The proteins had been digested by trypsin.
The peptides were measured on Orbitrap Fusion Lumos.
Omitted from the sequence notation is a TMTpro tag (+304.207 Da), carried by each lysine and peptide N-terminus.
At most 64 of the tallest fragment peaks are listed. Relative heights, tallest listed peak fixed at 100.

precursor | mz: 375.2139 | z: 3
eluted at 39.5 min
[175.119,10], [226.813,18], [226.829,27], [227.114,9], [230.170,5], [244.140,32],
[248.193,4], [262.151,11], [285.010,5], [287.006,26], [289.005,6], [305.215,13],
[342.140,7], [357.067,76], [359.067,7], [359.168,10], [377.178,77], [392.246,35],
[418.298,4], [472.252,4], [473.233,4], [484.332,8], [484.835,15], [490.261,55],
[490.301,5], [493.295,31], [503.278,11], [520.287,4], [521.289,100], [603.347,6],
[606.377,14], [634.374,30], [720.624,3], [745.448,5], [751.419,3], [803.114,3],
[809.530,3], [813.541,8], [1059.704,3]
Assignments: 175.119 -> y1 | 244.140 -> y2-H2O | 262.151 -> y2 | 305.215 -> whole tag | 359.168 -> y3-H2O | 377.178 -> y3 | 392.246 -> b1 | 472.252 -> y4-H2O | 473.233 -> y4-NH3 | 490.261 -> y4 | 493.295 -> a2 | 503.278 -> b2-H2O | 521.289 -> b2 | 603.347 -> y5 | 606.377 -> a3 | 634.374 -> b3
Hits:
* SELLDSR (confidence 99%)
Elemental formula: C41[13C]7H83N11[15N]2O17 | Matched intensity: 64% | Backbone bonds with an ion: 6 of 6 | Order not fixed by the main ion series: none